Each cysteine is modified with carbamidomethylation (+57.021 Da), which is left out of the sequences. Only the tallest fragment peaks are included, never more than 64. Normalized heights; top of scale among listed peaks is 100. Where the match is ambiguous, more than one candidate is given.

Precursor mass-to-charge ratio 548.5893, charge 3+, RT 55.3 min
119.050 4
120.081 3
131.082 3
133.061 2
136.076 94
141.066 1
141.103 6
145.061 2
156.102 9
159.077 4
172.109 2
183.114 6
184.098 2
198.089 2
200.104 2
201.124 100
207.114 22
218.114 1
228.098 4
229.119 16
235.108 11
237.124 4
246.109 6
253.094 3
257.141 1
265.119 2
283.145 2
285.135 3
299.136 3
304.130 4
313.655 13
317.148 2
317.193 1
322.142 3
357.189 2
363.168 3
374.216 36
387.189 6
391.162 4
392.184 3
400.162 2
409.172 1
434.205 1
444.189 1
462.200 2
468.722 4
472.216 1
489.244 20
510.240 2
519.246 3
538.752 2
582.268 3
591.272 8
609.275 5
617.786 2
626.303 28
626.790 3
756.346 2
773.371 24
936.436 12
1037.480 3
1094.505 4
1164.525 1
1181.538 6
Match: DIYASGTYFHDGGAR[+14.0157]
Confidence: 0.90
Modifications: methylation on R15
Calculated mass: 1642.7376 Da
Precursor error: +5.2 ppm
Bond coverage: 11 of 14
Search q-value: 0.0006
Observed mass: 1642.746 Da
Order taken from the database: D1-I2, G13-R15
What each peak is: immonium F = 120.081, AS-CO internal = 131.082, immonium Y = 136.076, AS-H2O internal = 141.066, SG internal = 145.061, AS internal = 159.077, y1-NH3 = 172.109, a2 = 201.124, YA-CO internal = 207.114, SGT-H2O internal = 228.098, b2 = 229.119, YA internal = 235.108, TY-CO internal = 237.124, SGT internal = 246.109, HD internal = 253.094, FH-CO internal = 257.141, TY internal = 265.119, FH internal = 285.135, YAS-H2O internal = 304.130, y6²⁺ = 313.655, ASGT internal = 317.148, y3 = 317.193, YAS internal = 322.142, y4-NH3 = 357.189, y4 = 374.216, y7²⁺ = 387.189, b3 = 392.184, FHD internal = 400.162, SGTY internal = 409.172, y8²⁺ = 468.722, y5-NH3 = 472.216, y5 = 489.244, y9-H2O²⁺ = 510.240, y9²⁺ = 519.246, y10-H2O²⁺ = 538.752, y11-H2O²⁺ = 582.268, y11²⁺ = 591.272, y6-NH3 = 609.275, y12-H2O²⁺ = 617.786, y6 = 626.303, y12²⁺ = 626.790, y7-NH3 = 756.346, y7 = 773.371, y8 = 936.436, y9 = 1037.480, y10 = 1094.505, y11 = 1181.538

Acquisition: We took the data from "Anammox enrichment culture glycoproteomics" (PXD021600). Species listed for the study: Candidatus Kuenenia stuttgartensis and Candidatus Brocadia sapporoensis. The study characterises the surface-layer protein glycosylation of anammox bacteria, mainly Ca. Kuenenia stuttgartiensis, using a new untargeted glycoproteomics approach that bins glycan masses from high-resolution shotgun proteomics data. Enrichment culture biomass and a gel-isolated putative surface-layer protein of Ca. Brocadia sapporoensis were analysed. Conditions of this sample: material: enrichment culture biomass. The digestion used trypsin. The spectra come from Q Exactive, and fragmentation was by HCD.